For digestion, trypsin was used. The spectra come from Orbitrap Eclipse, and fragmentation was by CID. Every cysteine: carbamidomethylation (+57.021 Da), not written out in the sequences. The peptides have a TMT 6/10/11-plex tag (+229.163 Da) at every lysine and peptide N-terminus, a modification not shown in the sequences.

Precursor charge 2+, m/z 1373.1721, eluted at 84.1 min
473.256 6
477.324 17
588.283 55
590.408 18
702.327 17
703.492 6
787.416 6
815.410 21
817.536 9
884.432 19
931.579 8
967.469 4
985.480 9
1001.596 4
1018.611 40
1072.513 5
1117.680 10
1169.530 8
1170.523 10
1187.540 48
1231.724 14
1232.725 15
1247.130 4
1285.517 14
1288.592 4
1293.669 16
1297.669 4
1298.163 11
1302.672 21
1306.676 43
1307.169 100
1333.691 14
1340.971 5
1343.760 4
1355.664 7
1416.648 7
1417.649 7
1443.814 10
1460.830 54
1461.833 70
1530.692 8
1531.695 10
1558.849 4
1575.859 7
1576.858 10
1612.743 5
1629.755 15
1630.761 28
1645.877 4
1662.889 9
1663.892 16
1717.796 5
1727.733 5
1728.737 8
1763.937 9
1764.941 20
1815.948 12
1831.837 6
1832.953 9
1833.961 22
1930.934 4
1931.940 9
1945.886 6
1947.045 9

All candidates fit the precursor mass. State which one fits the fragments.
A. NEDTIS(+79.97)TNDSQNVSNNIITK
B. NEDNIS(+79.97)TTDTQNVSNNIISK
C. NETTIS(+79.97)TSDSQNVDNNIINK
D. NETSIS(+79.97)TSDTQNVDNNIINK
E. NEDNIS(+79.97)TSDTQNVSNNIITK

Option E. A count of matched b and y ions gives 11 for A, 7 for B, 1 for C, 1 for D and 19 for E.

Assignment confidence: secure, 98%
Peak annotations: 477.324 -> y2 +TK; 590.408 -> y3 +I; 703.492 -> y4 +I; 817.536 -> y5 +N; 931.579 -> y6 +N; 1018.611 -> y7 +S; 1117.680 -> y8 +V; 1231.724 -> y9 +N; 1460.830 -> y11 +TQ; 1575.859 -> y12 +D; 1662.889 -> y13 +S; 1763.937 -> y14 +T; 1930.934 -> y15 +S(+79.97); 473.256 -> b2 +NE; 588.283 -> b3 +D; 702.327 -> b4 +N; 815.410 -> b5 +I; 1285.517 -> b9; 1727.733 -> b13; 1443.814 -> y11-17; 1832.953 -> y15-98; 884.432 -> b6-98; 985.480 -> b7-98; 1072.513 -> b8-98; 1187.540 -> b9-98; 1288.592 -> b10-98; 1416.648 -> b11-98; 1530.692 -> b12-98; 1629.755 -> b13-98; 787.416 -> a5; 1232.725 -> y9 iso1; 1417.649 -> b11-98 iso1; 1461.833 -> y11 iso1; 1531.695 -> b12-98 iso1; 1576.858 -> y12 iso1; 1630.761 -> b13-98 iso1; 1663.892 -> y13 iso1; 1728.737 -> b13 iso1